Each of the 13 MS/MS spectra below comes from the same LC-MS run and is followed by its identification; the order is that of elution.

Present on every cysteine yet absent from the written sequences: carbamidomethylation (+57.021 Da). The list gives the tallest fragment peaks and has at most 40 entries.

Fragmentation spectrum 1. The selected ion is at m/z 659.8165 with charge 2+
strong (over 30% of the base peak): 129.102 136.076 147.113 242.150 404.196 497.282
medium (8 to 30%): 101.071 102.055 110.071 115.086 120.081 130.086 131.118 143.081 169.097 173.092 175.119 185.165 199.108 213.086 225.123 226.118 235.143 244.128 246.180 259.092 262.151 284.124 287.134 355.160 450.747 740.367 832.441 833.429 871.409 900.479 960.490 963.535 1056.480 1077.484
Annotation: Q immonium at 101.071, E immonium at 102.055, y1-H2O at 129.102, y1-NH3 at 130.086, y1 at 147.113, b2-NH3 at 225.123, b2 at 242.150, y3 at 404.196, y9 at 1077.484
Sequences that fit:
#1 IQIEQTSDPCK	90%
Species: Phaeocystis antarctica

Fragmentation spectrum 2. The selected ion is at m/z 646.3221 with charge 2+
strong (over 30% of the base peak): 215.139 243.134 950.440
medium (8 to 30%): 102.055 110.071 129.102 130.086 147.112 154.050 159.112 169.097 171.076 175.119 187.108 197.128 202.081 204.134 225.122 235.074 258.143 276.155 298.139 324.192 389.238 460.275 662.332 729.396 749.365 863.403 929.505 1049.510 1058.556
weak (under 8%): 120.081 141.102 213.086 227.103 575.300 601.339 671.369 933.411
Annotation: a1 at 102.055, y1-H2O at 129.102, y1-NH3 at 130.086, y1 at 147.112, VS-CO internal at 159.112, VS-H2O internal at 169.097, VS internal at 187.108, SN internal at 202.081, a2 at 215.139, b2-H2O at 225.122, b2 at 243.134, y2-H2O at 258.143, y2 at 276.155, b3-H2O at 324.192, y3 at 389.238, y4 at 460.275, y5 at 575.300, y6 at 662.332, y7 at 749.365, y8 at 863.403, y9-NH3 at 933.411, y9 at 950.440, y10 at 1049.510
Sequences that fit:
#1 ELVSNSSDALEK	99%
Species: Phaeocystis antarctica

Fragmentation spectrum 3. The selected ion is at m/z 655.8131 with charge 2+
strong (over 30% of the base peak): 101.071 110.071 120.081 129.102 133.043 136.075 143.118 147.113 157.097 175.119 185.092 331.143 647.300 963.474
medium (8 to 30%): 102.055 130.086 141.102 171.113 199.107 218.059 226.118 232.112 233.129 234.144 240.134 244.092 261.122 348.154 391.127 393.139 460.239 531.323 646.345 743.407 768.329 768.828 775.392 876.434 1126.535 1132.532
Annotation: E immonium at 102.055, Y immonium at 136.075, a2 at 157.097, y1 at 175.119, b2 at 185.092, b3 at 348.154, y5 at 531.323, y6 at 646.345, p-NH3²⁺ at 647.300, y7 at 775.392, y8 at 876.434, y9 at 963.474, y10 at 1126.535
Sequences that fit:
#1 SPYSTEDVVSAR	99%
Species: Phaeocystis antarctica

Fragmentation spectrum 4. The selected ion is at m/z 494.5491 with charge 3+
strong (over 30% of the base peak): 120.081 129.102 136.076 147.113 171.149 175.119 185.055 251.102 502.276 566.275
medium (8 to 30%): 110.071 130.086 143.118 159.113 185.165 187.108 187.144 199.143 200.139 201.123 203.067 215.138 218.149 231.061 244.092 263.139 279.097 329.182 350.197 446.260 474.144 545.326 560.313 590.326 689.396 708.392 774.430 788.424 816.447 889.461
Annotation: F immonium at 120.081, y1 at 175.119, a2 at 203.067, b2 at 231.061, b4 at 474.144, y4-CH4SO at 502.276, y4 at 566.275
Sequences that fit:
#1 DDENINSQPFM[+15.9949]R	90%
Species: Phaeocystis antarctica

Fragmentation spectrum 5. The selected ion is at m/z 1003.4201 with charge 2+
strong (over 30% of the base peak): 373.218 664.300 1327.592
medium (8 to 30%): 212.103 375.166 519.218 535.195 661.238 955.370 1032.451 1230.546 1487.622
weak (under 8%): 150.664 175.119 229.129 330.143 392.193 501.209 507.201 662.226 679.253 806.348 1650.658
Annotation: y1 at 175.119, PN internal at 212.103, y3 at 373.218, PNY internal at 375.166, b5-H2O at 501.209, b5 at 519.218, PNYC internal at 535.195, b6-H2O at 661.238, b6-NH3 at 662.226, y12²⁺ at 664.300, b6 at 679.253, y7 at 806.348, y11 at 1230.546, y12 at 1327.592, y13 at 1487.622
Sequences that fit:
#1 GSPNYCPPTPESCADPTR	90%

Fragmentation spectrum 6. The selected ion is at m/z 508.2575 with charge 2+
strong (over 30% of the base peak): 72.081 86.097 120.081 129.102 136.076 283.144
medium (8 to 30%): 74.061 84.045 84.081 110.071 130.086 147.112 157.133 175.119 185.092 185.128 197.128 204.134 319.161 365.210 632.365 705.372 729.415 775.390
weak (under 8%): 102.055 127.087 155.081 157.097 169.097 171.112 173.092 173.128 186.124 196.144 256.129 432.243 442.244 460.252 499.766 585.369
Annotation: T immonium at 74.061, K-NH3 immonium at 84.081, L/I immonium at 86.097, F immonium at 120.081, y1-H2O at 129.102, y1-NH3 at 130.086, Y immonium at 136.076, y1 at 147.112, TA-H2O internal at 155.081, AI-CO internal at 157.133, TA internal at 173.092, AI internal at 185.128, y2-H2O at 186.124, y2 at 204.134, a2 at 283.144, y3 at 319.161, y4 at 432.243, y7 at 705.372
Sequences that fit:
#1 FYTTAIDGK	99%

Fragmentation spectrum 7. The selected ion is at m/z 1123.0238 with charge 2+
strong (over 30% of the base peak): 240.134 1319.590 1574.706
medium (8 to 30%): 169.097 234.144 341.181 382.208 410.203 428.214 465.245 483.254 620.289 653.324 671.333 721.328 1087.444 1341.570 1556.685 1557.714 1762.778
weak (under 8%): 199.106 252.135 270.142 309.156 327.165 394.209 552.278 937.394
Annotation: PA internal at 169.097, TP internal at 199.106, y2 at 234.144, PAA internal at 240.134, ATP-H2O internal at 252.135, ATP internal at 270.142, PAAS internal at 327.165, b4 at 341.181, b5-H2O at 394.209, PGTPG internal at 410.203, PAAST internal at 428.214, b6-H2O at 465.245, b6 at 483.254, b7-H2O at 552.278, y6 at 620.289, b8-H2O at 653.324, b8 at 671.333, y7 at 721.328, y13 at 1319.590, y16-H2O at 1556.685, y16 at 1574.706, y18 at 1762.778
Sequences that fit:
#1 AATPAASTPGTPGGNSWTAAEDSK	90%
Species: Phaeocystis antarctica

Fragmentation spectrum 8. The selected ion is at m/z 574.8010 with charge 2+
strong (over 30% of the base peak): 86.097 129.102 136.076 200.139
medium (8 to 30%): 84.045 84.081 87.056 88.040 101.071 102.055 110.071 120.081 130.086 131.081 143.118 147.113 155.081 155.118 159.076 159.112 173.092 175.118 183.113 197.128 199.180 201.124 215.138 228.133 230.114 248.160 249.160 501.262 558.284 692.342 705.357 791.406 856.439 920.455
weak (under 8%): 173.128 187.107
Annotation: E-H2O immonium at 84.045, K-NH3 immonium at 84.081, L/I immonium at 86.097, Q immonium at 101.071, E immonium at 102.055, F immonium at 120.081, y1-H2O at 129.102, y1-NH3 at 130.086, a2 at 131.081, y1 at 147.113, b2 at 159.076, b3 at 230.114, y4 at 501.262, y5 at 558.284, y6 at 705.357
Sequences that fit:
#1 SAATLFGPEQK	99%

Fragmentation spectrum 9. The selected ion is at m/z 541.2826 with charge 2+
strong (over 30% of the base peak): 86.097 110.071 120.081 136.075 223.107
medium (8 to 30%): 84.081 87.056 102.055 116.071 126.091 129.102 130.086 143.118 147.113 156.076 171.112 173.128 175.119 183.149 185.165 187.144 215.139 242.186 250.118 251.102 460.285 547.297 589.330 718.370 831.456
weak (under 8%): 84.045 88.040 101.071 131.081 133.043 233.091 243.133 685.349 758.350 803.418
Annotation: E-H2O immonium at 84.045, L/I immonium at 86.097, E immonium at 102.055, Y immonium at 136.075, y1 at 175.119, LE-CO internal at 215.139, a2 at 223.107, b2-H2O at 233.091, LE internal at 243.133, b2 at 251.102, y4 at 460.285, y5 at 589.330, y6 at 718.370, y7 at 831.456
Sequences that fit:
#1 SYLEESVVR	99%
Species: Phaeocystis antarctica

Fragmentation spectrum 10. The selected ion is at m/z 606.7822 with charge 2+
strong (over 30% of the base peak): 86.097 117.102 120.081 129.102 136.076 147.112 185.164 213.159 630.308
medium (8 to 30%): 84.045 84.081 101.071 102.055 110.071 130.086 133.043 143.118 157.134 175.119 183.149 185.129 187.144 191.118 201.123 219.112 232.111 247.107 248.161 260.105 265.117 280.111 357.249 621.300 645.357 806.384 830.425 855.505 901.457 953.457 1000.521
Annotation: K-NH3 immonium at 84.081, L/I immonium at 86.097, F immonium at 120.081, y1-H2O at 129.102, y1-NH3 at 130.086, C(cam) immonium at 133.043, y1 at 147.112, a2 at 232.111, y2 at 248.161, b2 at 260.105, y7 at 806.384, y8 at 953.457
Sequences that fit:
#1 VCFNDTDLTK	90%
Species: Phaeocystis antarctica

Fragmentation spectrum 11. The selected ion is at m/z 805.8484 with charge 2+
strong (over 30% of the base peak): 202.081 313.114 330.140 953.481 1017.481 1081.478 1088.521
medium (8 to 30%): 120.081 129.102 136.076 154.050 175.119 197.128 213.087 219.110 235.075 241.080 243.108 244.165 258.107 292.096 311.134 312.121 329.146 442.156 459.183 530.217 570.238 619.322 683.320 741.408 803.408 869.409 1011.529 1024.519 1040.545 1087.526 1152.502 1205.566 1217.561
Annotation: y1 at 175.119, b2 at 202.081, QEA-H2O internal at 311.134, b3-NH3 at 313.114, QEA internal at 329.146, b3 at 330.140, b4-NH3 at 442.156, b4 at 459.183, b5 at 530.217, y4 at 570.238, y5-CH4SO at 619.322, y5 at 683.320, y8-CH4SO at 1017.481, y8 at 1081.478, y9-CH4SO at 1088.521, y9 at 1152.502, y10-CH4SO at 1217.561
Sequences that fit:
#1 SNQEAPDWLM[+15.9949]TM[+15.9949]R	99%

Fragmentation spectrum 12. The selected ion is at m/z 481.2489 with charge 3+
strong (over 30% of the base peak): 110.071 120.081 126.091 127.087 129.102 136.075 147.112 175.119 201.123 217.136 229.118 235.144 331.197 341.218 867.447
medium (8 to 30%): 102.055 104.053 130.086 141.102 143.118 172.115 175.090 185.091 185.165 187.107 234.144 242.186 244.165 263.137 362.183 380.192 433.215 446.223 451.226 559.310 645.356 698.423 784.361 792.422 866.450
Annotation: a1 at 102.055, H immonium at 110.071, F immonium at 120.081, y1-H2O at 129.102, y1-NH3 at 130.086, y1 at 147.112, y2 at 234.144, y3 at 331.197, b3-H2O at 362.183, b3 at 380.192, b4-H2O at 433.215, y4 at 446.223, b4 at 451.226, y5 at 559.310, b7 at 784.361
Sequences that fit:
#1 ELHAFGEVLDPSK	99%
Species: Phaeocystis antarctica

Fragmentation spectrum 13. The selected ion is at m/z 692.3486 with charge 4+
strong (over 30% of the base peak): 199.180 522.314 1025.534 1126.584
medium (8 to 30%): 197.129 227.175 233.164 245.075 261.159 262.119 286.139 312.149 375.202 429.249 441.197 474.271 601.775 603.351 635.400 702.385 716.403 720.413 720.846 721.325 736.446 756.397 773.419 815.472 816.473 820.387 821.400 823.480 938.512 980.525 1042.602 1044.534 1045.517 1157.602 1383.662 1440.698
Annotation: PV internal at 197.129, a2 at 233.164, DE internal at 245.075, b2 at 261.159, FN internal at 262.119, b3 at 375.202, EPVD internal at 441.197, b4 at 474.271, y4 at 522.314, y5 at 635.400, y13²⁺ at 720.846, y6 at 736.446, b7-NH3 at 756.397, b7 at 773.419, y7 at 823.480, y8 at 938.512, y9 at 1025.534, y10 at 1126.584, y12 at 1383.662, y13 at 1440.698
Sequences that fit:
#1 IFNVLGEPVDELGPCTSDSTLPIHR	99%
Species: Phaeocystis antarctica

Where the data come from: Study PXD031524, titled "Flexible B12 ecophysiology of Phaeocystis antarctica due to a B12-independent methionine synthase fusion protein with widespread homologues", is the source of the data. The sample was prepared from Phaeocystis antarctica. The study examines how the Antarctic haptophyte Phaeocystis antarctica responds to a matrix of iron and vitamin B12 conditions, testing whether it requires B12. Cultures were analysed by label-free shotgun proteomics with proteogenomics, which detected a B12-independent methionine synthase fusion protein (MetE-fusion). Protein digestion was performed with trypsin. The instrument used was Q Exactive.